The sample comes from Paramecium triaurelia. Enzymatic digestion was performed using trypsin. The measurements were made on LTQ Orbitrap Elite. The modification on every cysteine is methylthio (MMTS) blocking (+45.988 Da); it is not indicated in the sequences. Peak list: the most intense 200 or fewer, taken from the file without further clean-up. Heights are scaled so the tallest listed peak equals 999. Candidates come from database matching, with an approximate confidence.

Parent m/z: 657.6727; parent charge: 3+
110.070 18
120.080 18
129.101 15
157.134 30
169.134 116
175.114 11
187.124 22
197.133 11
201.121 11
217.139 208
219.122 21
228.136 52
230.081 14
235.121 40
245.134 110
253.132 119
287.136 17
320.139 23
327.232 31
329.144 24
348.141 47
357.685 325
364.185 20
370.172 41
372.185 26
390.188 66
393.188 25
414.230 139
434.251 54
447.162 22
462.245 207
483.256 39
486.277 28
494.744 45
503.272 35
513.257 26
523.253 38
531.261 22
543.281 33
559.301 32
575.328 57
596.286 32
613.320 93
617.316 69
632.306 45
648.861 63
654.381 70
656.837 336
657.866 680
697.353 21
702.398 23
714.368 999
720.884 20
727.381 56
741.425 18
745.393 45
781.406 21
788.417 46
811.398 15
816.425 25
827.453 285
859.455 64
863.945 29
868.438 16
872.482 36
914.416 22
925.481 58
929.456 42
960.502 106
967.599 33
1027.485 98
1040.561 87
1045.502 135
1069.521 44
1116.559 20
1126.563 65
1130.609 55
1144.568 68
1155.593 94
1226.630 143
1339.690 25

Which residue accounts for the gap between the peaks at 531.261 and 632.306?
For a gap of 101.045, the match is threonine (T), with residue mass 101.048.

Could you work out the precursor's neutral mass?
Result 1969.996 Da; calc: (m/z − 1.00728) × 3.

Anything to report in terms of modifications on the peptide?
No, none to report.

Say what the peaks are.
110.070,imm H
217.139,a2+
228.136,int. NI
235.121,y2-H2O+
245.134,b2+
253.132,y2+
287.136,int. ANT
329.144,int. DGGV
357.685,y6++
390.188,y3+
414.230,y7++
462.245,int. PNIH
503.272,y4+
513.257,b5-H2O+
531.261,b5+
559.301,int. PNIHP
617.316,y5+
632.306,b6+
714.368,y6+
720.884,y14++
727.381,b7-H2O+
745.393,b7+
816.425,b8+
827.453,y7+
863.945,y17++
914.416,b9-NH3+
929.456,y18++
1027.485,b11-H2O+
1040.561,y10+
1045.502,b11+
1126.563,b12-H2O+
1144.568,b12+
1155.593,y11+
1226.630,y12+

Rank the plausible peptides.
LMANTTIADGGVLPNIHPH 99%